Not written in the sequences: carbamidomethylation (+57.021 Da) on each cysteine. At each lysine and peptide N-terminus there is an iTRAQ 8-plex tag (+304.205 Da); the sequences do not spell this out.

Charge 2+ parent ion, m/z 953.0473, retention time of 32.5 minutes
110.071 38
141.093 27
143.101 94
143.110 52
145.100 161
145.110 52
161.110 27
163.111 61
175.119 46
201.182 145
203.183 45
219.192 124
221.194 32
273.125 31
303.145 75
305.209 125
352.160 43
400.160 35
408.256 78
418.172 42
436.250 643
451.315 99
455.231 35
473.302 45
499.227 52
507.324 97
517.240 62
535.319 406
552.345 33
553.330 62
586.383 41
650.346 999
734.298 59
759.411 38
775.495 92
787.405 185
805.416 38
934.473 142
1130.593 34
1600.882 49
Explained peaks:
451.315	y(1)+ +K
775.495	y(4)+ +PNI
473.302	b(2)+ +PA
586.383	b(3)+ +I
1130.593	b(8)+
305.209	tag ion
Candidates:
1. PAISQAEEPNIK: 60%
Neutral mass: 1904.080 Da

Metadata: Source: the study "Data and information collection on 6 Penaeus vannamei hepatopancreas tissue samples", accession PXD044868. The sample comes from Penaeus vannamei. Digestion protease: trypsin. Spectra were acquired on Q Exactive HF.